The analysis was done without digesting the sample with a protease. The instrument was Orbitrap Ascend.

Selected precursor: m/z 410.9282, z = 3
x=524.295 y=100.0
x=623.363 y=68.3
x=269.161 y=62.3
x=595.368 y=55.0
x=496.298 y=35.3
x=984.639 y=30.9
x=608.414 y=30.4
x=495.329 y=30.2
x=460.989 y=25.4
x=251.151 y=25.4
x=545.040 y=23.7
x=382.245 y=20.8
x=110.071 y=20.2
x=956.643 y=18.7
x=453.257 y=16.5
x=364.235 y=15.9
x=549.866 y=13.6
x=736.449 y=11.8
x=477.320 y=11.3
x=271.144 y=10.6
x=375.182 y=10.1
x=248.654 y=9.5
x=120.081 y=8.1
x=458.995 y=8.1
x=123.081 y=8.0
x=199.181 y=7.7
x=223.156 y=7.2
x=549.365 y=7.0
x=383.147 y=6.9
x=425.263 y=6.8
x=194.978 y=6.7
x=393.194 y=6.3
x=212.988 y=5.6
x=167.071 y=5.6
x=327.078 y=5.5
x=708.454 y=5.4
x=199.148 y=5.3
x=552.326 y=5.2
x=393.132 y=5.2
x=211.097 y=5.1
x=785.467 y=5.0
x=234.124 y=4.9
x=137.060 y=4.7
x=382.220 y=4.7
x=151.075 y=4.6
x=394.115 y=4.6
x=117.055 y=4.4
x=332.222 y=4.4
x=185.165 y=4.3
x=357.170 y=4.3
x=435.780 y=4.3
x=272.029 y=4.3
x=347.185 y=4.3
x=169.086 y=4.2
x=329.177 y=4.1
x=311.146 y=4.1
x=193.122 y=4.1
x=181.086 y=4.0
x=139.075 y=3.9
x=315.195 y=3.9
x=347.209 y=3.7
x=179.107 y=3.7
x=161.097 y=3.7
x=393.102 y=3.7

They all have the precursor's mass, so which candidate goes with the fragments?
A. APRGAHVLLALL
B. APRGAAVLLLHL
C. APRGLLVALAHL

Option B.

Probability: 99%
Annotated peaks: 269.161 [y2], 382.245 [y3], 495.329 [y4], 608.414 [y5], 382.220 [b4], 453.257 [b5], 524.295 [b6], 623.363 [b7], 736.449 [b8], 251.151 [y2-18], 364.235 [y3-18], 477.320 [y4-18], 425.263 [a5], 496.298 [a6], 595.368 [a7], 708.454 [a8], 552.326 [internal PRGAAV], 110.071 [imm(H)]